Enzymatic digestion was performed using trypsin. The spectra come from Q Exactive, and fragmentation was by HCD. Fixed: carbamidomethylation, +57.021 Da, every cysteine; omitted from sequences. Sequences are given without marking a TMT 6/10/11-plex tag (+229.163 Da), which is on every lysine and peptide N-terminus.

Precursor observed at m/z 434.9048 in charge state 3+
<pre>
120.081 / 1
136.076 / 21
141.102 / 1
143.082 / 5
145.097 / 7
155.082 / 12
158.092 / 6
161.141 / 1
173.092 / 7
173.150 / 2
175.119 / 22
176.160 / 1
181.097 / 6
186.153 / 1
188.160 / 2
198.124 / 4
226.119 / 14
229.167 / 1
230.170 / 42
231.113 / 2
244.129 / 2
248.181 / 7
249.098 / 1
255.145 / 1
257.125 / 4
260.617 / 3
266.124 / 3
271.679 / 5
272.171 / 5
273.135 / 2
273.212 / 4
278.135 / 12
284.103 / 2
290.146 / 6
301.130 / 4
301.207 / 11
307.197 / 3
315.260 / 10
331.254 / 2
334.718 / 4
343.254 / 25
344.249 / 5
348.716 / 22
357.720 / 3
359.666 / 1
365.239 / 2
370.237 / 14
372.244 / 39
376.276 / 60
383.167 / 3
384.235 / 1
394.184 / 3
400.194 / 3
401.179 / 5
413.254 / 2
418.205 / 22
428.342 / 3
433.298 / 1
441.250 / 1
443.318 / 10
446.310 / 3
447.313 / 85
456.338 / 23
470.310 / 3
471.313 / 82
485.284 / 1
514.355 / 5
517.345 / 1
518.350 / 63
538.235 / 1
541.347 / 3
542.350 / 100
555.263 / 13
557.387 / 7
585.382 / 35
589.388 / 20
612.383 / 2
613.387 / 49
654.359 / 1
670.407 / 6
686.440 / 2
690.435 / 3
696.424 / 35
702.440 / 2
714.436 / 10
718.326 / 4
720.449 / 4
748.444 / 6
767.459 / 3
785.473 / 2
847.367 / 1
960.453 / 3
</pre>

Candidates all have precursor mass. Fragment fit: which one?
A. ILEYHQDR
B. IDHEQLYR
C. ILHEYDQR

A
b and y ion matches: 13 for A, 3 for B and 6 for C.

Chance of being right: 99%
Interpreted peaks: 136.076 immonium Y, 158.092 y1-NH3, 175.119 y1, 230.170 whole tag, 278.135 y4²⁺, 290.146 y2, 315.260 a1, 343.254 b1, 359.666 y5²⁺, 400.194 y3-H2O, 401.179 y3-NH3, 418.205 y3, 428.342 a2, 456.338 b2, 538.235 y4-NH3, 555.263 y4, 557.387 a3, 585.382 b3, 718.326 y5, 720.449 a4, 748.444 b4, 847.367 y6, 960.453 y7